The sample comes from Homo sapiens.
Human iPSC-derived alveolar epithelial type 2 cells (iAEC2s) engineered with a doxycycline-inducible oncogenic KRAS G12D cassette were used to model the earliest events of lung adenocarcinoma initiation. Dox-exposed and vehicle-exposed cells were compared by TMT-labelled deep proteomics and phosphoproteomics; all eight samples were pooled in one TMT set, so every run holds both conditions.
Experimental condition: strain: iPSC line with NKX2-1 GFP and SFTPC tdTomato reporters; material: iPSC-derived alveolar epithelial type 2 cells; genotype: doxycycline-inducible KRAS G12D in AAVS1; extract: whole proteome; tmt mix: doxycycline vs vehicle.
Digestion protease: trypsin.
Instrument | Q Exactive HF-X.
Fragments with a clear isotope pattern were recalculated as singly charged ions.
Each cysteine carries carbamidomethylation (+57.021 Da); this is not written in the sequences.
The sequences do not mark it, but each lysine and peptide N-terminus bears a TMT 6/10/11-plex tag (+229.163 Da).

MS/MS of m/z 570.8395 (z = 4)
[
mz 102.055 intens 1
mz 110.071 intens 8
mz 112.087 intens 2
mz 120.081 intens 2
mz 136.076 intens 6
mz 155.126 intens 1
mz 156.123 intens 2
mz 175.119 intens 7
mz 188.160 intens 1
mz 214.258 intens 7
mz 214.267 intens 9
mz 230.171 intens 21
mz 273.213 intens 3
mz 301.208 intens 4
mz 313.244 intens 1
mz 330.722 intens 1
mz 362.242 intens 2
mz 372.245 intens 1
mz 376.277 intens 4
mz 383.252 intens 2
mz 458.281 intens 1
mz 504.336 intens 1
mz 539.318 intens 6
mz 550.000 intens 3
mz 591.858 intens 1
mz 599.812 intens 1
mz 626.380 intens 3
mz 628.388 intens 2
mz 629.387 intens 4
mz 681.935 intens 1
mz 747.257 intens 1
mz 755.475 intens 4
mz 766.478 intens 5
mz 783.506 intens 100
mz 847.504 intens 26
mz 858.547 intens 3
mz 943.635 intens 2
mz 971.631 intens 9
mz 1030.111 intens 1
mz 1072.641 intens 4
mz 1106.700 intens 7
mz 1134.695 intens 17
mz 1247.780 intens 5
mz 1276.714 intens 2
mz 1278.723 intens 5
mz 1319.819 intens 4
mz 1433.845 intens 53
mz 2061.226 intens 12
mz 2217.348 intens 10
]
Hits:
  AAEKLYLADPM(+15.99)KAR - 0.99
Modified residues: oxidation on M11
Theoretical neutral mass: 2279.3280 Da
Precursor error: +0.4 ppm
Matched intensity: 70%
Bond coverage: 8 of 13
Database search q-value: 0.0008
Protein: Signal recognition particle 9 kDa protein (SRP9, P49458)
Protein positions: 13-26
Species: Homo sapiens
Observed mass: 2279.329 Da
Order taken from the database: E3-K4, A8-D9, P10-A13
Peak labels:
102.055	imm E
112.087	imm R-NH3
136.076	imm Y
175.119	y1
230.171	intact tag
273.213	a1
301.208	b1
372.245	b2
783.506	y5-CH4SO
847.504	y5
858.547	b4
943.635	a5
971.631	b5
1106.700	a6
1134.695	b6
1247.780	b7
1433.845	b9